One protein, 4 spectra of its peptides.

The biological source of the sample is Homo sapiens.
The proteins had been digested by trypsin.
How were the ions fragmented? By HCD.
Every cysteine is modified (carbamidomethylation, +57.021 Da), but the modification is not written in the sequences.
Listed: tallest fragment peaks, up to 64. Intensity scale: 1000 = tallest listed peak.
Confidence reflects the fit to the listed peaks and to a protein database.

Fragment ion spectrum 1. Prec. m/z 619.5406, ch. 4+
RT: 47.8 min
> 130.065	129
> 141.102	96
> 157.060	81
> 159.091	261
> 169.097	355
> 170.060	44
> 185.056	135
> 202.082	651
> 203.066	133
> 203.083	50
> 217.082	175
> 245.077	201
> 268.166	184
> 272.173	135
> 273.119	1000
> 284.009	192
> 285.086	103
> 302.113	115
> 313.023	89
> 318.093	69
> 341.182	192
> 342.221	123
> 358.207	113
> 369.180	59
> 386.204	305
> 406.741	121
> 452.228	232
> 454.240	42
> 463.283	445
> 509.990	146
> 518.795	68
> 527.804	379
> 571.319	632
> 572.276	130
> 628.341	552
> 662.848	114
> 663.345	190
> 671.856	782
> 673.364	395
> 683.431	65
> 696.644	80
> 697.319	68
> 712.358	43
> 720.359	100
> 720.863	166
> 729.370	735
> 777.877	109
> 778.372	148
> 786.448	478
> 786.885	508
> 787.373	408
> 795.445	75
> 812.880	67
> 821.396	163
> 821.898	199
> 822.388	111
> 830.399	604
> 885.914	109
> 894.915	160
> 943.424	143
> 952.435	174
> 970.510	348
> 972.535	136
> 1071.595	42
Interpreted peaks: 272.173 (y2+ +PR) | 683.431 (y6+) | 342.221 (y6++) | 406.741 (y7++ +E) | 463.283 (y8++ +I) | 527.804 (y9++ +E) | 571.319 (y10++ +S) | 628.341 (y11++ +N) | 671.856 (y12++ +S) | 729.370 (y13++ +D) | 786.885 (y14++ +D) | 830.399 (y15++ +S) | 894.915 (y16++ +E) | 952.435 (y17++ +D) | 697.319 (y18+++ +W) | 202.082 (b2+ +SN) | 273.119 (b3+ +A) | 386.204 (b4+ +L) | 795.445 (y7-NH3+) | 518.795 (y9-H2O++) | 662.848 (y12-H2O++) | 663.345 (y12-NH3++) | 720.359 (y13-H2O++) | 720.863 (y13-NH3++) | 777.877 (y14-H2O++) | 778.372 (y14-NH3++) | 821.396 (y15-H2O++) | 885.914 (y16-H2O++) | 943.424 (y17-H2O++) | 185.056 (b2-NH3+) | 369.180 (b4-NH3+) | 358.207 (a4+) | 203.066 (int SD) | 217.082 (int ES) | 245.077 (int DE) | 302.113 (int WD) | 318.093 (int SDD) | 159.091 (Imm-W) | 203.083 (b2+ M+1) | 821.898 (y15-H2O++ M+1)
Candidate peptides:
1. SNALWDESDDSNSEIEAALRPR 99%

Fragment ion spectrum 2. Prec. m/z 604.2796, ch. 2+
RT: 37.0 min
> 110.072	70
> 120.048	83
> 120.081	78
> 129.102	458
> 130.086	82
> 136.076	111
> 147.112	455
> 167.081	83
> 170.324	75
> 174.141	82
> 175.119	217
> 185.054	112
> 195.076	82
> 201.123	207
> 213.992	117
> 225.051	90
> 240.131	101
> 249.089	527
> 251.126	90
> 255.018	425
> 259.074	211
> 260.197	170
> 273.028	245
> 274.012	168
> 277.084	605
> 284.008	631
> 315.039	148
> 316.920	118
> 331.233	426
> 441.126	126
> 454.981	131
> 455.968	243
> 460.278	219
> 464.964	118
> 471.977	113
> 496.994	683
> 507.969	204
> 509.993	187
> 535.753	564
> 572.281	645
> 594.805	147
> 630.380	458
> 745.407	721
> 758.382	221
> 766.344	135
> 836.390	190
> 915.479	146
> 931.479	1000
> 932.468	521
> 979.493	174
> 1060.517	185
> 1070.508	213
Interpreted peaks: 147.112 (y1+ +K) | 260.197 (y2+ +L) | 331.233 (y3+ +A) | 460.278 (y4+ +E) | 630.380 (y6+ +GI) | 745.407 (y7+ +D) | 931.479 (y9+ +GE) | 1060.517 (y10+ +E) | 277.084 (b2+ +M(+15.99)E) | 129.102 (y1-H2O+) | 130.086 (y1-NH3+) | 259.074 (b2-H2O+) | 120.048 (a1+) | 249.089 (a2+) | 572.281 (prec-CH4SO++)
Candidate peptides:
1. M(+15.99)EGEDGIEALK 99%

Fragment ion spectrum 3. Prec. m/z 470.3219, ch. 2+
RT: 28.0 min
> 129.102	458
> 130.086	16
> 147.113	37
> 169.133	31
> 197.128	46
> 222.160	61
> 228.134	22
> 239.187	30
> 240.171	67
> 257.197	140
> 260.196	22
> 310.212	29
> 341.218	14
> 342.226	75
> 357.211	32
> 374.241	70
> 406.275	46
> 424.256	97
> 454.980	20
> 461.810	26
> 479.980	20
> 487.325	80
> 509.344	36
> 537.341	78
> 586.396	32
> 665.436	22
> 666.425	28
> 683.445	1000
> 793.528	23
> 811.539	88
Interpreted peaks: 147.113 (y1+ +K) | 260.196 (y2+ +L) | 374.241 (y3+ +N) | 487.325 (y4+ +I) | 586.396 (y5+ +V) | 683.445 (y6+ +P) | 342.226 (y6++) | 811.539 (y7+ +K) | 406.275 (y7++) | 257.197 (b2+ +KK) | 793.528 (b7+) | 129.102 (y1-H2O+) | 130.086 (y1-NH3+) | 357.211 (y3-NH3+) | 666.425 (y6-NH3+) | 239.187 (b2-H2O+) | 240.171 (b2-NH3+) | 461.810 (prec-NH3++) | 169.133 (int PV-CO) | 197.128 (int PV) | 228.134 (int IN) | 310.212 (int PVI) | 341.218 (int INL) | 424.256 (int PVIN) | 537.341 (int PVINL)
Candidate peptides:
1. KKPVINLK 99%

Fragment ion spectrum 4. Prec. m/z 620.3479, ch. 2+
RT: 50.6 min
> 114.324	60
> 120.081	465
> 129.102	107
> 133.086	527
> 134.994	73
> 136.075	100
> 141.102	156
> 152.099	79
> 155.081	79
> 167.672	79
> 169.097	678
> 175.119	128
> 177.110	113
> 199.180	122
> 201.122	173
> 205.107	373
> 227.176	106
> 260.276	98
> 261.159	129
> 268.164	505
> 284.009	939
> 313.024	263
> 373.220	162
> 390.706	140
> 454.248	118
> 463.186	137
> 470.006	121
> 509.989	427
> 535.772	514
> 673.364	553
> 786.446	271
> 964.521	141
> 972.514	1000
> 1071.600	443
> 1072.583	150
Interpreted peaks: 175.119 (y1+ +R) | 373.220 (y3+ +PT) | 673.364 (y6+ +NSV) | 786.446 (y7+ +L) | 972.514 (y8+ +W) | 1071.600 (y9+ +V) | 169.097 (b2+ +PA) | 268.164 (b3+ +V) | 454.248 (b4+ +W) | 964.521 (b9+) | 141.102 (a2+)
Candidate peptides:
1. PAVWLNSVPTR 99%

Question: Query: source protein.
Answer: Centrosomal protein kizuna (KIZ, Q2M2Z5).

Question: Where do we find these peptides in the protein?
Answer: MEGEDGIEALK (402-412), PAVWLNSVPTR (525-535), KKPVINLK (632-639), SNALWDESDDSNSEIEAALRPR (640-661).

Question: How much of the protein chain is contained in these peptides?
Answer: covered=52; length=673 residues; coverage=8%